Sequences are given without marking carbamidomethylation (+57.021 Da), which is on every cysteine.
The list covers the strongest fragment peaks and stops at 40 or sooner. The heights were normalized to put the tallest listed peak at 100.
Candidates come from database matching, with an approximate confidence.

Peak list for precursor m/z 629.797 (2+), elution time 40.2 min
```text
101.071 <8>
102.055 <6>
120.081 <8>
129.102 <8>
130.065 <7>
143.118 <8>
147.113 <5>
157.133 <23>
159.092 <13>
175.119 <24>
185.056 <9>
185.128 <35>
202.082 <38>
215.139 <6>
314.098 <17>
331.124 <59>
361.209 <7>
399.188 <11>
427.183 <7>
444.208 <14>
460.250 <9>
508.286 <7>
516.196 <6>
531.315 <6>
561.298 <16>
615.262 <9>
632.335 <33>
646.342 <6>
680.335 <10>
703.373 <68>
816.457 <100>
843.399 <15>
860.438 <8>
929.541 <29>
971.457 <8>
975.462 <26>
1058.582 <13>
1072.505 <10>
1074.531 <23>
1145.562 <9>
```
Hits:
- WTQYGDSVFR - strong
Calculated monoisotopic mass: 1257.5778 Da; Bond coverage: 6 of 9; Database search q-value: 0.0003; Observed mass: 1257.579 Da; Order not fixed by the main ion series: G5-D6, S7-F9
Peak annotations: 175.119 -> y1 | 843.399 -> y7 | 159.092 -> imm W | 680.335 -> y6 | 1072.505 -> y9 | 120.081 -> imm F | 971.457 -> y8 | 101.071 -> imm Q | 508.286 -> y4
Probably mixed in: SNEILAATGIDR (2+), giving 202.082 -> b2 | 331.124 -> b3 | 444.208 -> b4 | 460.250 -> y4 | 561.298 -> y5 | 632.335 -> y6 | 703.373 -> y7 | 816.457 -> y8 | 929.541 -> y9 | 1058.582 -> y10

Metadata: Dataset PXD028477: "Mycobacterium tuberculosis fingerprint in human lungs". Organisms in this study: Homo sapiens and Mycobacterium tuberculosis H37Rv. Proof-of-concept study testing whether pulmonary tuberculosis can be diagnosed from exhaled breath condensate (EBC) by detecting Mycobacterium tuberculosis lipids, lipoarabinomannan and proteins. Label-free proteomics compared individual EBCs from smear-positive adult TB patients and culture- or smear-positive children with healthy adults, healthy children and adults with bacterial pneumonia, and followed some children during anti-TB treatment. Proteolysis: trypsin. Spectra from Q Exactive HF-X.